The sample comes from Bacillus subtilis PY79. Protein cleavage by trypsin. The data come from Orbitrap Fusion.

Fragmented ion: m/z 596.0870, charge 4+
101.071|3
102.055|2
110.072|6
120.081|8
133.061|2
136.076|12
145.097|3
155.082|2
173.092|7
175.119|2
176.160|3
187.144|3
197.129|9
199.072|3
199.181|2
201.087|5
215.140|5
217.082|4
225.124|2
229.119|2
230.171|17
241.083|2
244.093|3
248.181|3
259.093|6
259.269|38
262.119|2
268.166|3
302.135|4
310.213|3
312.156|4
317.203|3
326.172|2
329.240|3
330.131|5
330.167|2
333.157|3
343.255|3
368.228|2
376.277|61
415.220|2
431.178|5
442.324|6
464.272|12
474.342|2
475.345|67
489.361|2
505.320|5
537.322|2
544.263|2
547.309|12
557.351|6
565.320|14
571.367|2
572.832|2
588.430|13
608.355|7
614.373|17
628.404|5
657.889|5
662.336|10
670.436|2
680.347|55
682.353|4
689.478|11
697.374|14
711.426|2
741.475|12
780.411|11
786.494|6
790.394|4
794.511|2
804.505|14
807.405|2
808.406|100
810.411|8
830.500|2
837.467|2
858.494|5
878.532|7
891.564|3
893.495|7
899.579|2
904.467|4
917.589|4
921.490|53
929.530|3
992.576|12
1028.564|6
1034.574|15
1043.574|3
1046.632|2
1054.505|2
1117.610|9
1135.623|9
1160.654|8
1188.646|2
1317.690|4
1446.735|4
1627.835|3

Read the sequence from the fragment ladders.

Precursor m/z = 596.0870, charge = 4+, neutral mass = 2380.319 Da.

Start at 19.018 (water plus a proton) and follow the y series from the C-terminus:
y1 376.277: +357.259 = K(+229.16)
y2 475.345: +99.068 = V
y3 588.430: +113.085 = L/I
y4 689.478: +101.048 = T
y5 804.505: +115.027 = D
y6 917.589: +113.084 = L/I
y7 1046.632: +129.043 = E
Interval from the last y ion to the full peptide (MH+): 1334.69 = a gap, left open

The b-ion series, read from the N-terminus, with a start of 1.007 (one proton):
b1 317.203: +316.196 = S with the terminal +229.16
b2 464.272: +147.069 = F
b3 565.320: +101.048 = T
b4 680.347: +115.027 = D
b5 808.406: +128.059 = Q
b6 921.490: +113.084 = L/I
b7 1034.574: +113.084 = L/I
b8 1135.623: +101.049 = T

Given the precursor mass, the b ion at 1135.623 and the y ion at 1046.632 break bonds that are 200.08 apart: a mass that would fit A + E

Reading, N- to C-terminus: [TMT6plex]-SFTDQLLT[200.08 Da]ELDTLVK[TMT6plex] (unresolved stretches are given as masses). Each L may be isoleucine.

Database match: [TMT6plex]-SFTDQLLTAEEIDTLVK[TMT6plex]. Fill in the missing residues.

- AE: calculated 200.080, observed 200.08
Calculated mass 2380.314 Da; observed 2380.319 Da.

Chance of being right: 99%
Marked peaks:
101.07: imm(Q)
102.06: imm(E)
120.08: imm(F)
145.10: int TA-CO
155.08: int TA-H2O
173.09: int TA
187.14: int LT-CO
197.13: int LT-H2O
199.07: int TD-H2O
201.09: int AE
215.14: int LT
217.08: int TD
229.12: int ID
230.17: cleaved tag
241.08: int EE-H2O
244.09: int DQ
259.09: int EE
302.14: int TAE
312.16: int IDT-H2O
317.20: b1
330.13: int AEE
330.17: int IDT
376.28: y1
415.22: int LTAE
431.18: int TAEE
464.27: b2
475.35: y2
537.32: a3
547.31: b3-H2O
565.32: b3
588.43: y3
662.34: b4-H2O
680.35: b4
689.48: y4
780.41: a5
786.49: y5-H2O
790.39: b5-H2O
804.51: y5
808.41: b5
893.50: a6
899.58: y6-H2O
904.47: b6-NH3
917.59: y6
921.49: b6
1034.57: b7
1046.63: y7
1117.61: b8-H2O
1135.62: b8
1188.65: b9-H2O
1317.69: b10-H2O
1446.74: b11-H2O